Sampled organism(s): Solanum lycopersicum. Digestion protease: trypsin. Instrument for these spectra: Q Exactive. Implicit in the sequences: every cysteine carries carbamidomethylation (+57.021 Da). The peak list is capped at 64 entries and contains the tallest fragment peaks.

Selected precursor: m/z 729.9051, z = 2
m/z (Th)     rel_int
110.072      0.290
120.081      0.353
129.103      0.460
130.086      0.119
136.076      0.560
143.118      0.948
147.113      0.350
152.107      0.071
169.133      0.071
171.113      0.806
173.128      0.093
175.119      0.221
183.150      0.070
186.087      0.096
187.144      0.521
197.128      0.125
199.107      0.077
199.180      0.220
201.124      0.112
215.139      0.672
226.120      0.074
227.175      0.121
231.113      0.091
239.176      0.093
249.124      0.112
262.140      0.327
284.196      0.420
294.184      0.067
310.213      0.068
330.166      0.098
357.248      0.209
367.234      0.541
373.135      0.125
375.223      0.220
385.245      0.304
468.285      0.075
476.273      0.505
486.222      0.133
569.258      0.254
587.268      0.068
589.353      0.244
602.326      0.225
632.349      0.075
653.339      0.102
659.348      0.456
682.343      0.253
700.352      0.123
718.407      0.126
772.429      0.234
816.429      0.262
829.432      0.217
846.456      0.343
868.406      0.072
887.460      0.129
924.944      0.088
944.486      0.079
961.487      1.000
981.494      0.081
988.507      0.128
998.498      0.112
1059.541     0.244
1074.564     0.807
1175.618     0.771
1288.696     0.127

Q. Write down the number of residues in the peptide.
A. Residues: 13.

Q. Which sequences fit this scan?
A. GILTIDQELTLDK
Confidence in the match: secure, 99%

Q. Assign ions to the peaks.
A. 129.103 is y1-H2O | 130.086 is y1-NH3 | 143.118 is a2 | 147.113 is y1 | 171.113 is b2 | 187.144 is int(LT-CO) | 197.128 is int(LT-H2O) | 199.180 is int(IL-CO) | 215.139 is int(LT) | 227.175 is int(IL) | 262.140 is y2 | 284.196 is b3 | 330.166 is int(TID) | 357.248 is a4 | 367.234 is b4-H2O | 373.135 is int(DQE) | 375.223 is y3 | 385.245 is b4 | 476.273 is y4 | 486.222 is int(IDQE) | 589.353 is y5 | 718.407 is y6 | 829.432 is y7-NH3 | 846.456 is y7 | 961.487 is y8 | 1074.564 is y9 | 1175.618 is y10 | 1288.696 is y11
Looks chimeric with: IPSAVGYQPTLATDLGGLQER [z=3] - 175.119 is y1 | 468.285 is b5 | 602.326 is y5 | 659.348 is y6 | 772.429 is y7 | 816.429 is b8 | 887.460 is y8 | 988.507 is y9 | 1059.541 is y10